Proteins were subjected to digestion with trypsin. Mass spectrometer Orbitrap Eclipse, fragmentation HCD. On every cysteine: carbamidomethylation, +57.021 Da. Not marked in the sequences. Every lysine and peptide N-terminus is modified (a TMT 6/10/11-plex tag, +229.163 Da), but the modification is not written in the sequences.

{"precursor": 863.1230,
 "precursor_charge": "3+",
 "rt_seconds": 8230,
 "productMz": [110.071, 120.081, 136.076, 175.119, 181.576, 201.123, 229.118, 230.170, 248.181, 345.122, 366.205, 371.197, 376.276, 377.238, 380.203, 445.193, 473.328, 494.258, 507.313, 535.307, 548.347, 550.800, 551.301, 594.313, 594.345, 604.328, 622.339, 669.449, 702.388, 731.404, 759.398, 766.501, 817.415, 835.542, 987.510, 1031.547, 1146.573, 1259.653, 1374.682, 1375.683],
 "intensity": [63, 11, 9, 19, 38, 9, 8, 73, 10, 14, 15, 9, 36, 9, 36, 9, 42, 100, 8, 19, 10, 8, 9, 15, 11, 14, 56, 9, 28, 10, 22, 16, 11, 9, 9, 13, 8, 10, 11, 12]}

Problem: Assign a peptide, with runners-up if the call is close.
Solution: TGFSHIDLIDLDTIDVSNLNR
Probability: 99%

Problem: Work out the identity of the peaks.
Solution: immonium H = 110.07, immonium F = 120.08, y1 = 175.12, ID-28 internal = 201.12, ID internal = 229.12, cleaved tag = 230.17, b5-18(2+) = 371.20, b5(2+) = 380.20, DLDT internal = 445.19, b7(2+) = 494.26, a3 = 507.31, b3 = 535.31, b8(2+) = 550.80, b8(2+)+i = 551.30, a4 = 594.35, b4-18 = 604.33, b4 = 622.34, y6 = 702.39, a5 = 731.40, b5 = 759.40, y7 = 817.42, b7 = 987.51, y9 = 1031.55, y10 = 1146.57, y11 = 1259.65, y12 = 1374.68, y12+i = 1375.68

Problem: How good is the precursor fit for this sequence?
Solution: Taking 863.1237 as the calculated m/z, the error equals -0.8 ppm.